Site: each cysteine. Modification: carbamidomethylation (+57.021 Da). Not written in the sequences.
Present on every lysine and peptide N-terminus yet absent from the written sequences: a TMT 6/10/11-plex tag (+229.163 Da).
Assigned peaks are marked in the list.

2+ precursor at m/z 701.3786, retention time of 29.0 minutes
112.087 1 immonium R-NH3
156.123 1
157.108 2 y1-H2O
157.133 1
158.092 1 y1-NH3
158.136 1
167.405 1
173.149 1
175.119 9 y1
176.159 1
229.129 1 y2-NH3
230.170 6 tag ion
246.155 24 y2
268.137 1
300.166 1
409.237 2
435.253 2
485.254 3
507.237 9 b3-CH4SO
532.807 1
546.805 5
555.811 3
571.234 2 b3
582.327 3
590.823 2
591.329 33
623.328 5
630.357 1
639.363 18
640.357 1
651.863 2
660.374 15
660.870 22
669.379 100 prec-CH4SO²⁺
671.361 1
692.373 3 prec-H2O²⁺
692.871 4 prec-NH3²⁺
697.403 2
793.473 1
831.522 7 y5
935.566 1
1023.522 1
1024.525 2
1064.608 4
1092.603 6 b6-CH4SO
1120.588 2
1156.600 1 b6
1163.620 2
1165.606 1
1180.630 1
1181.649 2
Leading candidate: M(+15.99)GDKVEAR and a sodium ion in place of a proton (+21.982 Da), position not fixed by the fragments - low
Measured neutral mass: 1400.743 Da

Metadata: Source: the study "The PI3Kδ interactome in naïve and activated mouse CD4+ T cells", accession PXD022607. Sample source (organism): Mus musculus. The peptides result from digestion with trypsin. Instrument used: Q Exactive Plus. Fragmentation used: HCD.